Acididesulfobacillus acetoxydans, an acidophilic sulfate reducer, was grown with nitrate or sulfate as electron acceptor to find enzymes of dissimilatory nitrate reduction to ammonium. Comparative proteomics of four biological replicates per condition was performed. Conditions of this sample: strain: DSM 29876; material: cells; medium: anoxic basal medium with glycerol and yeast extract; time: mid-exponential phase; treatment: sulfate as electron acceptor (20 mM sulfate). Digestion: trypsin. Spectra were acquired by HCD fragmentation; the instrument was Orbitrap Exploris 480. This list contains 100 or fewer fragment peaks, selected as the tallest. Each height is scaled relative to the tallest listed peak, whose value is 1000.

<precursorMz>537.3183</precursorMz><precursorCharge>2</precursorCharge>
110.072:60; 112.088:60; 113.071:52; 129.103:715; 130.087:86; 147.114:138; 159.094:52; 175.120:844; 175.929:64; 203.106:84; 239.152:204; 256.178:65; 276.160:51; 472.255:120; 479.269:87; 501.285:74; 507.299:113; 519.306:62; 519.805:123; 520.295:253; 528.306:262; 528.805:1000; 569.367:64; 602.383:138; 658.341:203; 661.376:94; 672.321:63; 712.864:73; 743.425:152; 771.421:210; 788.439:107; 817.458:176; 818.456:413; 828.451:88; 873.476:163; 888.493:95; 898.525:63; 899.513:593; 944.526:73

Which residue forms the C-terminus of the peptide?
Arginine, symbol R.

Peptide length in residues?
The peptide is 8 residues long.

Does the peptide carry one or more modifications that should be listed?
No modification to report.

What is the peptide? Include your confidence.
VRSEWLKR
Confidence: 0.98
Alternatives: none found

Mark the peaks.
112.09 is R-NH3 immonium; 159.09 is W immonium; 175.12 is y1; 239.15 is b2-NH3; 256.18 is b2; 472.26 is b4; 479.27 is y7-NH3^2; 528.31 is precursor-H2O^2; 528.81 is precursor-NH3^2; 602.38 is y4; 658.34 is b5; 743.43 is a6; 771.42 is b6; 818.46 is y6; 899.51 is b7

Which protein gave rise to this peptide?
Phosphoglucomutase (DEACI_2489, A0A8S0X5N7), residues 566 to 573.